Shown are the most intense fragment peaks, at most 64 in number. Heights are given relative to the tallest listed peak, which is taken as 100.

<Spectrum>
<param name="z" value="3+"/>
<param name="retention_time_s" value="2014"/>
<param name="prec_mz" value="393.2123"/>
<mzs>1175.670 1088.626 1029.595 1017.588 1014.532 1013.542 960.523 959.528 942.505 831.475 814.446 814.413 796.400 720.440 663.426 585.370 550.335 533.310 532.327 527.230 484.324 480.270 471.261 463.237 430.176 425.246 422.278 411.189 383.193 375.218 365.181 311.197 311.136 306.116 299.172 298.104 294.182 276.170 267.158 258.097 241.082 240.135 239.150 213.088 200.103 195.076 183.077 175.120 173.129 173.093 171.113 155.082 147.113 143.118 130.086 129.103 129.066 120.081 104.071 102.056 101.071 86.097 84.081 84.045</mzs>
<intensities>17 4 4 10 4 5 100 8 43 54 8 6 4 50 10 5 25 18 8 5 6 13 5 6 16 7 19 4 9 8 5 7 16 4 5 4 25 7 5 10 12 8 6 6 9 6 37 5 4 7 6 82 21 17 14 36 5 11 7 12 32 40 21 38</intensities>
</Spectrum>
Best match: EAQEGLQKFK
P(correct): 0.99
PTMs: none; Elemental formula: C52H84N14O17; Monoisotopic mass: 1176.6139 Da; From protein: Vacuolar ATPase assembly protein VMA22 (VMA22, Q96NT0); Organism: Homo sapiens
Fragment ions: immonium E-H2O at 84.045, immonium K-NH3 at 84.081, immonium L/I at 86.097, immonium Q at 101.071, a1 at 102.056, immonium F at 120.081, y1-H2O at 129.103, y1-NH3 at 130.086, internal-GL-CO at 143.118, y1 at 147.113, internal-GL at 171.113, a2 at 173.093, b2-H2O at 183.077, internal-AQ at 200.103, y4-NH3(2+) at 267.158, y2-H2O at 276.170, y2 at 294.182, internal-GLQ at 299.172, b3-H2O at 311.136, y3 at 422.278, y7(2+) at 425.246, y8-H2O(2+) at 480.270, y4-H2O at 532.327, y4-NH3 at 533.310, y4 at 550.335, y5 at 663.426, y6 at 720.440, y7-H2O at 831.475, y8-H2O at 959.528, y8-NH3 at 960.523

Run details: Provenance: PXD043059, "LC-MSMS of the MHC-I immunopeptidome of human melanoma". This sample is of Homo sapiens origin. Sample details: extract: MHC class I immunoprecipitated peptides. The samples were not digested with a protease. Which instrument? orbitrap.